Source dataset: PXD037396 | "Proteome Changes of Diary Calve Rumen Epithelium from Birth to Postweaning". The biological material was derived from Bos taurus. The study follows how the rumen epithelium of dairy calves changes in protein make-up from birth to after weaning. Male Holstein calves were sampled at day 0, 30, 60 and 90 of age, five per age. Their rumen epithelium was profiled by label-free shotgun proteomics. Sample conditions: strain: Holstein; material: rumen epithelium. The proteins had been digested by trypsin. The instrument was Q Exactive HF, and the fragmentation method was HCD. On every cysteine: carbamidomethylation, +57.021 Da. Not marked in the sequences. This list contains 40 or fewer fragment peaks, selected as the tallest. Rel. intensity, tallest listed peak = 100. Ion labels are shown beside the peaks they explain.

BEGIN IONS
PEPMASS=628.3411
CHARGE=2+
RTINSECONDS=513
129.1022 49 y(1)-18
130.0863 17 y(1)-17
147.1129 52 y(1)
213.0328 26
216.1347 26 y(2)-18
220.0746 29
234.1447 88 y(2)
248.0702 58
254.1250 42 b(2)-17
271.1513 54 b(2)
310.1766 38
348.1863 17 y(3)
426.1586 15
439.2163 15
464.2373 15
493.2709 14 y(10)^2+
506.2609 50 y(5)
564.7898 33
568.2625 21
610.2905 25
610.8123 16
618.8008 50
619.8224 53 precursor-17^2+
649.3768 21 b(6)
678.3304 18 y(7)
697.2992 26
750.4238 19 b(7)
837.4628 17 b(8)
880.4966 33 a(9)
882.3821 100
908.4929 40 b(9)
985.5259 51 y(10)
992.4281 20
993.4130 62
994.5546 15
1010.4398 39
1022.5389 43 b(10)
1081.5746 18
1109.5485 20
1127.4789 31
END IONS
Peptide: NRPPLATSANSK - confident
Chemical formula: C52H90N18O18
Theoretical neutral mass: 1254.6680 Da
Precursor error: -0.3 ppm
Backbone bonds with an ion: 8 of 11
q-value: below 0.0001
From protein: Thymopoietin (TMPO, F1MCA8)
Location: 49-60
Species: Bos taurus
Probable second peptide in the scan: SCQGQEEEYK (2+), giving b(2) 248.0702, y(2) 310.1766, y(3) 439.2163, y(4) 568.2625, y(5) 697.2992, y(7) 882.3821, y(8) 1010.4398